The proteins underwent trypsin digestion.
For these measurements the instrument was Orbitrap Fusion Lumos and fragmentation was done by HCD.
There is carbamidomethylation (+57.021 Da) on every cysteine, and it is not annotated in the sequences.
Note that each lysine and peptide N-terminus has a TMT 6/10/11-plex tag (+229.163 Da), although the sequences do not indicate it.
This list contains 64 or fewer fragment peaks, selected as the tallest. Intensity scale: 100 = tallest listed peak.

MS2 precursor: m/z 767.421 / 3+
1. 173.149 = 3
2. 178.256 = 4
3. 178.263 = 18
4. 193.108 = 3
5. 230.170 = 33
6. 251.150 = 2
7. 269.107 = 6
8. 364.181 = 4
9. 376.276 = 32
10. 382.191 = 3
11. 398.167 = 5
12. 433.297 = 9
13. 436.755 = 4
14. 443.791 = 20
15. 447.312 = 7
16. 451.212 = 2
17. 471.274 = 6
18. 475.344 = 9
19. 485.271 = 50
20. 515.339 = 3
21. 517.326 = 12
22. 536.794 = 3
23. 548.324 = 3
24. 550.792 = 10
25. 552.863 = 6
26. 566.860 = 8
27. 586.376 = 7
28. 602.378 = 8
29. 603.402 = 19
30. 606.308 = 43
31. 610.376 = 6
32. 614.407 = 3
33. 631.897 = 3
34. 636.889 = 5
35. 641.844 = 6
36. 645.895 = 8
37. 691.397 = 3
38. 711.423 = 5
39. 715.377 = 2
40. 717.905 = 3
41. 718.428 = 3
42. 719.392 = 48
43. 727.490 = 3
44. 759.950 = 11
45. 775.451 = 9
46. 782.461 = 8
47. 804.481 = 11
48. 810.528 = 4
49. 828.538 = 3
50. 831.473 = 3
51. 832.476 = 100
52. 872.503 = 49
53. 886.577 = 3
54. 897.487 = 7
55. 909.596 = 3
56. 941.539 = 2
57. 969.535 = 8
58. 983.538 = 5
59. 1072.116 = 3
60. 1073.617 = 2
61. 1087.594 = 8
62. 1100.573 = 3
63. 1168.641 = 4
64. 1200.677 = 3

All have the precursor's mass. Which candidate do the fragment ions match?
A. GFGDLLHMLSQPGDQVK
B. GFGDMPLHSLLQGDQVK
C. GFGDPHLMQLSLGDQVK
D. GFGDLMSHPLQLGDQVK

GFGDLLHMLSQPGDQVK, labeled A. The counts of b and y ions that match are 16 for A, 7 for B, 6 for C and 7 for D.

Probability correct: 99%
Peak annotations: 376.276 = y1+ | 475.344 = y2+ | 603.402 = y3+ | 718.428 = y4+ | 775.451 = y5+ | 872.503 = y6+ | 436.755 = y6++ | 1087.594 = y8+ | 1200.677 = y9+ | 606.308 = b4+ | 719.392 = b5+ | 832.476 = b6+ | 969.535 = b7+ | 485.271 = b7++ | 1100.573 = b8+ | 550.792 = b8++ | 586.376 = y3-NH3+ | 983.538 = y7-NH3+ | 641.844 = b10-H2O++ | 691.397 = a5+ | 804.481 = a6+ | 941.539 = a7+ | 251.150 = internal LH | 269.107 = internal HM | 382.191 = internal LHM | 398.167 = internal QPGD | 230.170 = tag ion
Probable second peptide in the scan: ALKDFVASIDATYAK, charge 3, m/z 767.45; its peaks: 447.312 = y2+ | 610.376 = y3+ | 711.423 = y4+ | 782.461 = y5+ | 886.577 = b4+ | 897.487 = y6+ | 1168.641 = y9+